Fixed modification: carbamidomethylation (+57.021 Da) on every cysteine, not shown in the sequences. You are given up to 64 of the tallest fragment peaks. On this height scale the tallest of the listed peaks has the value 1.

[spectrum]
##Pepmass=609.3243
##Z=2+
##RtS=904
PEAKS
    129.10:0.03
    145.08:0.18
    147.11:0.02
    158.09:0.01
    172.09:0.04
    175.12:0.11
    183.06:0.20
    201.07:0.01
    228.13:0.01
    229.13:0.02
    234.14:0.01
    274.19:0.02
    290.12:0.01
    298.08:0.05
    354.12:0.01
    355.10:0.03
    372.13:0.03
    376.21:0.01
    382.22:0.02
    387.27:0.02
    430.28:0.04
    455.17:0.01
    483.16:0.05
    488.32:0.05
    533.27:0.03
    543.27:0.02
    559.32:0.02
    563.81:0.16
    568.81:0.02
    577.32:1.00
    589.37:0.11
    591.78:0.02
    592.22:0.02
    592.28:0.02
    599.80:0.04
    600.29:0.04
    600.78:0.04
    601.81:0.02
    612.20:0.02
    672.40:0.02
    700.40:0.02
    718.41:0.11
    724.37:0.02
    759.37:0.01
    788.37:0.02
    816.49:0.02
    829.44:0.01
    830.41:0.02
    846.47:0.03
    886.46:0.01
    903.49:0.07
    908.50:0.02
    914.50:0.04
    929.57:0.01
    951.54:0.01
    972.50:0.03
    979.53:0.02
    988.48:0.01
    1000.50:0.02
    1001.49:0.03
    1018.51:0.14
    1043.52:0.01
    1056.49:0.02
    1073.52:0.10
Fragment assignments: p-CH4SO++ at 577.32 | y1 at 175.12 | y8 at 914.50 | y4 at 430.28 | b8 at 972.50 | b9-CH4SO at 979.53 | b6 at 788.37 | b6-CH4SO at 724.37 | b8-CH4SO at 908.50 | y5 at 559.32 | y6 at 672.40 | y2-NH3 at 229.13 | y1-NH3 at 158.09 | b9 at 1043.52
Best hit: M(+15.99)RNQLELAAR
Assignment confidence: 90%
Lower-ranked matches: none
Formula: C49H88N18O16S; Explained intensity: 40%; Source protein: Mitochondrial inner membrane protein OXA1L (OXA1L, Q15070); Species: Homo sapiens; Observed mass: 1216.634 Da

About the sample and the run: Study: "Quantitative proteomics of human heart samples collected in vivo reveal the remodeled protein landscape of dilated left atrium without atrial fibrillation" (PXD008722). Species: Homo sapiens. Recorded for this sample: material: right atrium biopsy; clinical group: mitral valve regurgitation; fraction: 10. The digest was prepared with trypsin. The spectra come from Q Exactive, and fragmentation was by HCD.